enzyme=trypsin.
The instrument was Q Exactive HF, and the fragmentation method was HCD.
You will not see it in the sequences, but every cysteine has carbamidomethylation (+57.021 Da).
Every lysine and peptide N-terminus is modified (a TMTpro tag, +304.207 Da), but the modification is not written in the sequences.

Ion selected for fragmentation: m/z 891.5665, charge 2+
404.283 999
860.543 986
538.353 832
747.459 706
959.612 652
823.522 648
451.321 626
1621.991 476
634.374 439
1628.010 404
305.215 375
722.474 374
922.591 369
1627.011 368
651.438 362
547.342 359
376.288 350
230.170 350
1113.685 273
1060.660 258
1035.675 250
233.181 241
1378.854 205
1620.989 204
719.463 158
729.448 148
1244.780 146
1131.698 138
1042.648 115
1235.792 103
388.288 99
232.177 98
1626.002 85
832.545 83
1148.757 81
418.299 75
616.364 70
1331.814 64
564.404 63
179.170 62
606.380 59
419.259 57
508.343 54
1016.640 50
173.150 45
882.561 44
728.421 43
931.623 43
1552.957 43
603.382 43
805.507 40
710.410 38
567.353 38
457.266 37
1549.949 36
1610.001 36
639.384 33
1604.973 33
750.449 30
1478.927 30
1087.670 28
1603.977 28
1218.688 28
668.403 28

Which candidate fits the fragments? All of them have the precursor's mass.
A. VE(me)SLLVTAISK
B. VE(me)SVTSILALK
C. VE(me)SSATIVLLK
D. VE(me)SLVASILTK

A. Matched b and y ions: 20 for A, 9 for B, 9 for C and 10 for D.

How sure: high, 90%
Ion assignments:
451.321,y(1)
538.353,y(2)
651.438,y(3)
722.474,y(4)
823.522,y(5)
922.591,y(6)
1035.675,y(7)
1148.757,y(8)
1235.792,y(9)
1378.854,y(10)
404.283,b(1)
547.342,b(2)
634.374,b(3)
747.459,b(4)
860.543,b(5)
959.612,b(6)
1060.660,b(7)
1131.698,b(8)
1244.780,b(9)
1331.814,b(10)
805.507,y(5)-H2O
616.364,b(3)-H2O
729.448,b(4)-H2O
1042.648,b(7)-H2O
1113.685,b(8)-H2O
376.288,a(1)
606.380,a(3)
719.463,a(4)
832.545,a(5)
882.561,parent-H2O²⁺
457.266,internal E(me)SLL
305.215,cleaved tag